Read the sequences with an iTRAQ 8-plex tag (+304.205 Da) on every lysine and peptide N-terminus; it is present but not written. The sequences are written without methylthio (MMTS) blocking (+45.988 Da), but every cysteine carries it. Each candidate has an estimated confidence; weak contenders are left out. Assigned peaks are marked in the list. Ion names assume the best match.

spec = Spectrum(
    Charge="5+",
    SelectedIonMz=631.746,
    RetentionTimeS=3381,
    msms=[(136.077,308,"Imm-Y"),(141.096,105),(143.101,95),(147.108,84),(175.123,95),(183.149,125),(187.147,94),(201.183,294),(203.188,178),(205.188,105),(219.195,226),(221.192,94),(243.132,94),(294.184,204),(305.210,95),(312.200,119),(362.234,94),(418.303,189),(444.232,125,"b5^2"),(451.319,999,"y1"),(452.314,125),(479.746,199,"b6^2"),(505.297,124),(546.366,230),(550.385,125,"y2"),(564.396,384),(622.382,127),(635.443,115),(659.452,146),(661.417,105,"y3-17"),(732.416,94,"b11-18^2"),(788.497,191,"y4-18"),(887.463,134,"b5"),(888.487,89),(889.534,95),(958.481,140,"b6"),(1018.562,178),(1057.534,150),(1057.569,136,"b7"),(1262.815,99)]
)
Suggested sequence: THTQDAVPLTLGQEFSGYVQQVK, 60%

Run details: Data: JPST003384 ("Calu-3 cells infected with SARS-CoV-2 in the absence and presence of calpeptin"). Sample source (organism): Homo sapiens. The sample: strain: Calu-3; material: cells. The peptides result from digestion with trypsin. The spectra were recorded on TripleTOF 5600.